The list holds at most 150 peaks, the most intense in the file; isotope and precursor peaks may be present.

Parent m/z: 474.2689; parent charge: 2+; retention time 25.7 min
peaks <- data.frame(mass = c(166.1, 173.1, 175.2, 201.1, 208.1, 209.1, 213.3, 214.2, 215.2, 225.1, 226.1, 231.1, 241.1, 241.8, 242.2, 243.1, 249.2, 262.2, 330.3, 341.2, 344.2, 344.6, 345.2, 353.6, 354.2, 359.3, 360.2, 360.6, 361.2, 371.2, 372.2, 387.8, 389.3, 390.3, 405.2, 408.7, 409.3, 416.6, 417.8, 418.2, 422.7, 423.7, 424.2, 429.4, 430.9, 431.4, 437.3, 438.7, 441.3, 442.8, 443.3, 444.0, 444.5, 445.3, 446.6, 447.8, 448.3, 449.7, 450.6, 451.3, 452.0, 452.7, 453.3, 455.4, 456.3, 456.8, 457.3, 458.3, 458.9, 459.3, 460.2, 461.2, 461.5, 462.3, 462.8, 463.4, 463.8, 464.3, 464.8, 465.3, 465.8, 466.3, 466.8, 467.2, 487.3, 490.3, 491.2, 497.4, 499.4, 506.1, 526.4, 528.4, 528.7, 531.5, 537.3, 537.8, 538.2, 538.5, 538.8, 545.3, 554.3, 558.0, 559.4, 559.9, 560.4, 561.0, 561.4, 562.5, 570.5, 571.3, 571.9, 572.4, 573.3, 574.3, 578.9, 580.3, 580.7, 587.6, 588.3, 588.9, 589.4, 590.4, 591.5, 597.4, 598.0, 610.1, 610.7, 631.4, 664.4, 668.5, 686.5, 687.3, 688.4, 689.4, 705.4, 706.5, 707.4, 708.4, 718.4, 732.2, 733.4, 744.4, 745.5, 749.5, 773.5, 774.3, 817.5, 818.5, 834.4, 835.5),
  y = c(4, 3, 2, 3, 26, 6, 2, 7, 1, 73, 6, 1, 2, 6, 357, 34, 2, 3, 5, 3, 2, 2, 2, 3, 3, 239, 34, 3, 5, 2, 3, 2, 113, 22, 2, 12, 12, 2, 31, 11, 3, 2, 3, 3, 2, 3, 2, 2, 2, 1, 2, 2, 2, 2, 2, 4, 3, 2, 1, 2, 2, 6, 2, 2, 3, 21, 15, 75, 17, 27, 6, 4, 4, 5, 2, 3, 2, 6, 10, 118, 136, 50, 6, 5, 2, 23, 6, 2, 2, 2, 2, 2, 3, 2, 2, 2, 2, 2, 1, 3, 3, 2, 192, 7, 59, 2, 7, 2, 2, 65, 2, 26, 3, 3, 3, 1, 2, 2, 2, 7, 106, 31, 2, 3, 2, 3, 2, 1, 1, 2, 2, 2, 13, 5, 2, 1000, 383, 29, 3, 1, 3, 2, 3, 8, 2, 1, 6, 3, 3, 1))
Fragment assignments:
* 706.5 = y6
* 707.4 = y6 isotope
* 242.2 = b2
* 359.3 = y3
* 559.4 = y5
* 465.3 = p-H2O 2+
* 389.3 = b3
* 589.4 = b5
* 458.3 = y4
* 225.1 = b2-NH3
* 571.3 = b5-H2O
* 360.2 = y3 isotope
* 590.4 = b5 isotope
* 417.8 = y7 2+
* 490.3 = b4
* 390.3 = b3 isotope
* 491.2 = b4 isotope
Best hit: LQFTVPSR (99%)
Modified residues: none
Formula: C43H70N12O12
Precursor error: -0.4 ppm
Matched intensity: 78%
Backbone bonds with an ion: 5 of 7
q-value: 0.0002
Measured neutral mass: 946.523 Da

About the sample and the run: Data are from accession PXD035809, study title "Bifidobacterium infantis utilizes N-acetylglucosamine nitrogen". The study's record names Bifidobacterium longum subsp. infantis and Bifidobacterium longum subsp. infantis ATCC 15697 = JCM 1222 = DSM 20088. Recorded for this sample: strain: ATCC 15697 (UMA 272); material: cells; medium: modified MRS with L-cysteine 0.03% only; time: mid-exponential phase. Peptides were produced with trypsin as the protease. Instrument of acquisition: Orbitrap Fusion. Fragment tolerance: 0.5 m/z.